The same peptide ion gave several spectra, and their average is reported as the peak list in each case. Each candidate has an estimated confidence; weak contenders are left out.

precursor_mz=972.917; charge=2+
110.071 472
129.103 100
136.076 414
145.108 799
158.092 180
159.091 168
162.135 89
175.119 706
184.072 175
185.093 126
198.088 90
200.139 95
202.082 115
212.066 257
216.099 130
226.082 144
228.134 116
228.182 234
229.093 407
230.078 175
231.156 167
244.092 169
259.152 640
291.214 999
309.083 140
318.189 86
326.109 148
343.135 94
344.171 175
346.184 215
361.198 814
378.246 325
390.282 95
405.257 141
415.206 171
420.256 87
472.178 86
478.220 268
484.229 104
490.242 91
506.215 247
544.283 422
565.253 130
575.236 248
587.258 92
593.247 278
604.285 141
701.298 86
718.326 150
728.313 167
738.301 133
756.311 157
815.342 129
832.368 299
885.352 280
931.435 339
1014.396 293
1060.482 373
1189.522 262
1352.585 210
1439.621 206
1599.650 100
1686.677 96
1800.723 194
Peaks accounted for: 175.119 y1 | 361.198 y2 | 490.242 y3 | 604.285 y4 | 718.326 y5 | 832.368 y6 | 931.435 y7 | 1060.482 y8 | 1189.522 y9 | 1352.585 y10 | 1439.621 y11 | 1599.650 y12 | 1686.677 y13 | 259.152 b1 | 346.184 b2 | 506.215 b3 | 593.247 b4 | 756.311 b5 | 885.352 b6 | 1014.396 b7 | 158.092 y1-17 | 344.171 y2-17 | 587.258 y4-17 | 701.298 y5-17 | 815.342 y6-17 | 575.236 b4-18 | 738.301 b5-18 | 231.156 a1 | 318.189 a2 | 478.220 a3 | 565.253 a4 | 728.313 a5 | 216.099 internal NE-28 | 226.082 internal NE-18 | 229.093 internal NN | 244.092 internal NE | 343.135 internal NNN | 472.178 internal NNNE | 136.076 Y immonium | 159.091 W immonium | 145.108 tag ion
ID: (itraq4)-NSC(cam)SYEEVNNNEWR - near certain
Elemental formula: C77[13C]3H117N24[15N]O30S
Calculated mass: 1943.8190 Da
Intensity explained: 68%
Bond coverage: 13 of 13
Stretches of unproven order: none

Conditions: Source species: Plasmodium falciparum. The technique used to fragment the peptides was HCD.